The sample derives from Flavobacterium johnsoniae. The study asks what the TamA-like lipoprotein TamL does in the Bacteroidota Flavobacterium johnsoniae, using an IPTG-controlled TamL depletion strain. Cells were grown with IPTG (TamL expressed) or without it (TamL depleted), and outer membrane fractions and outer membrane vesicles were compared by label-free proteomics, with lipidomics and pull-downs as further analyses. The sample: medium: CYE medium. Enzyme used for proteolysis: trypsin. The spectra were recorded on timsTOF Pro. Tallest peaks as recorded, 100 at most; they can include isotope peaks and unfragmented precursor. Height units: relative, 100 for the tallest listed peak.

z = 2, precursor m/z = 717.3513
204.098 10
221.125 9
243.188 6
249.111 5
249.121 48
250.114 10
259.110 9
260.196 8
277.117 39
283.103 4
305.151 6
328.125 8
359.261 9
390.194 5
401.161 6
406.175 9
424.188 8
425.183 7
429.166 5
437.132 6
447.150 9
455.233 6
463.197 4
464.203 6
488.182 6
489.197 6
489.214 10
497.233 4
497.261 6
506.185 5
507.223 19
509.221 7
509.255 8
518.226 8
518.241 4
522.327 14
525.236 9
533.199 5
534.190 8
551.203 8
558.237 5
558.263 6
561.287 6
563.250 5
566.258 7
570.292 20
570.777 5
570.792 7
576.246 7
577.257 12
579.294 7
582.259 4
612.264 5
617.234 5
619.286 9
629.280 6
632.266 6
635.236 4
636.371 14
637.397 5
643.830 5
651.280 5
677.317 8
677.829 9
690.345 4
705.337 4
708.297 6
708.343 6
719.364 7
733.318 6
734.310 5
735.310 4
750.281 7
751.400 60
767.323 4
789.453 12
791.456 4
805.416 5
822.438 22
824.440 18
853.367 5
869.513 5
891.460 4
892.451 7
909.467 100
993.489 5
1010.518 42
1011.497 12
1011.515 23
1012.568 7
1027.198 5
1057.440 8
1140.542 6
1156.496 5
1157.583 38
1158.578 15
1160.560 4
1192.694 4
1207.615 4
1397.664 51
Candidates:
  EFFTSADNYVLK (99%)
Chemical formula: C67H96N14O21; Calculated mass: 1432.6874 Da; Precursor error: +0.4 ppm; Share of listed intensity explained: 55%; Backbone bonds with an ion: 9 of 11; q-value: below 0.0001; Protein match: Scramblase (SAMN05444388_102618, A0A1M5JN72); Observed mass: 1432.688 Da; Order taken from the database: E1-F2, L11-K12
Assignments:
a2 249.121
b2-H2O 259.110
y2 260.196
b2 277.117
y3 359.261
b3-H2O 406.175
b3 424.188
y8^2 455.233
b4-H2O 507.223
y4 522.327
b4 525.236
y10-H2O^2 570.292
y10-NH3^2 570.777
y10-H2O^2 M+1 570.792
y10^2 579.294
b5 612.264
y5 636.371
y11-H2O^2 643.830
p-H2O^2 708.343
y6 751.400
y7-NH3 805.416
y7 822.438
y8-H2O 891.460
y8-NH3 892.451
y8 909.467
y9-NH3 993.489
y9 1010.518
y9 M+1 1011.515
b9-H2O 1057.440
y10-NH3 1140.542
b10-H2O 1156.496
y10 1157.583
y10 M+1 1158.578